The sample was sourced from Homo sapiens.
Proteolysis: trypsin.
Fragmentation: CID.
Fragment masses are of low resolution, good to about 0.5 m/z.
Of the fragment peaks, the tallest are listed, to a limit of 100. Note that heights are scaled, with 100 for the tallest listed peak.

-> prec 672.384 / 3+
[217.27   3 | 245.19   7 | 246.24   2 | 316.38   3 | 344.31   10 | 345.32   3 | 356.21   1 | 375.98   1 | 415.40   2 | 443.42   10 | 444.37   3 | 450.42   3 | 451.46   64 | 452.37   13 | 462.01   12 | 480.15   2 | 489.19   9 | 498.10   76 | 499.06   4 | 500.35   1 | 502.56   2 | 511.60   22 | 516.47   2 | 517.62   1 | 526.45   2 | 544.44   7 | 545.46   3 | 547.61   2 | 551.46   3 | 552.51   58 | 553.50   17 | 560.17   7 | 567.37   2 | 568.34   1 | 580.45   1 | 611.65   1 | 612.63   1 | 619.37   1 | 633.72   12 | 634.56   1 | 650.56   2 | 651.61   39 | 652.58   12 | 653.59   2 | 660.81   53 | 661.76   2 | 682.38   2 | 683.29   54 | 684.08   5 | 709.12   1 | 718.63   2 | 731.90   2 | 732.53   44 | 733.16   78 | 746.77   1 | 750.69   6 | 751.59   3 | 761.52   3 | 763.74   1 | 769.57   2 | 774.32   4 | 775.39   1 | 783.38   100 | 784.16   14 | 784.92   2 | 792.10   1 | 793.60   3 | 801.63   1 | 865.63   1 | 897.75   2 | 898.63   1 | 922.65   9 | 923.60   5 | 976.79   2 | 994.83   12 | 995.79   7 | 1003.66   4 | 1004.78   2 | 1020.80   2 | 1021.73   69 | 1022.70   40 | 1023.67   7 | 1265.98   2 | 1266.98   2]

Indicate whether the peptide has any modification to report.
Yes, this peptide has a TMTpro tag on the N-terminus and a TMTpro tag on K12.

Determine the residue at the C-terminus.
That is lysine (K).

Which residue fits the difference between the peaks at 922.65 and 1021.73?
Observed difference: 99.08. Matching residue: valine (V). Residue mass: 99.07.

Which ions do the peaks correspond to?
451.46 y1 +K(tmtpro) | 552.51 y2 +T | 651.61 y3 +V | 750.69 y4 +V | 994.83 y6 +PF | 498.10 y6++ | 547.61 y7++ +V | 567.37 b2 +(tmtpro)-DF | 793.60 b4 +PE | 922.65 b5 +E | 462.01 b5++ | 1021.73 b6 +V | 511.60 b6++ | 560.17 b7++ +P | 633.72 b8++ +F | 683.29 b9++ +V | 732.53 b10++ +V | 783.38 b11++ +T | 489.19 y6-H2O++ | 1003.66 b6-H2O | 502.56 b6-H2O++ | 452.37 y1 M+1 | 553.50 y2 M+1 | 652.58 y3 M+1 | 751.59 y4 M+1 | 923.60 b5 M+1 | 995.79 y6 M+1 | 1004.78 b6-H2O M+1 | 1022.70 b6 M+1

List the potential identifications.
- (tmtpro)-DFPEEVPFVVTK(tmtpro) | 99%

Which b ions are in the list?
b2, b4, b5, b6, b7, b8, b9, b10 and b11.